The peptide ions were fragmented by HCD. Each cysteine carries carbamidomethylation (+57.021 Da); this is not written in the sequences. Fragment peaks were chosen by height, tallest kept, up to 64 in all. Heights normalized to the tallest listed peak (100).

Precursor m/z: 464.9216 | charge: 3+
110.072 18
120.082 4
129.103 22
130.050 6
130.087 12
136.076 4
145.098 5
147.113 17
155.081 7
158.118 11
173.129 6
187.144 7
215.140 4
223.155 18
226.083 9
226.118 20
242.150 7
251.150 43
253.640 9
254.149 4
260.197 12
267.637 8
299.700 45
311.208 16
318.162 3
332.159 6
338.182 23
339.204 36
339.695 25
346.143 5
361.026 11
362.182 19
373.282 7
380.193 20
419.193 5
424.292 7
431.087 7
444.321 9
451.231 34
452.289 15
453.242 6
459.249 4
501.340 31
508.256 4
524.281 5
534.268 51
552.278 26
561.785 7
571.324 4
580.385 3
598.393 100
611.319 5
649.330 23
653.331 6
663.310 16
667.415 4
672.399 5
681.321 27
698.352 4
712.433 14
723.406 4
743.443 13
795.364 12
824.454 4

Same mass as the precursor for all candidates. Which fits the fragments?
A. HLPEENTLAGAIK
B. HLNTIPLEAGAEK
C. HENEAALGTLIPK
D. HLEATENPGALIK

HLEATENPGALIK, choice D. Matching b and y ions: 3 for A, 2 for B, 1 for C and 16 for D.

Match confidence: 0.99
Peaks accounted for:
  147.113 y1+
  260.197 y2+
  373.282 y3+
  187.144 y3++
  444.321 y4+
  501.340 y5+
  598.393 y6+
  299.700 y6++
  712.433 y7+
  251.150 b2+
  380.193 b3+
  451.231 b4+
  226.118 b4++
  552.278 b5+
  681.321 b6+
  795.364 b7+
  129.103 y1-H2O+
  130.087 y1-NH3+
  824.454 y8-NH3+
  362.182 b3-H2O+
  534.268 b5-H2O+
  267.637 b5-H2O++
  663.310 b6-H2O+
  332.159 b6-H2O++
  223.155 a2+
  524.281 a5+
  459.249 precursor-NH3+++
  155.081 int. PG
  242.150 int. GAL
  339.204 int. PGAL
  452.289 int. PGALI
  110.072 imm. H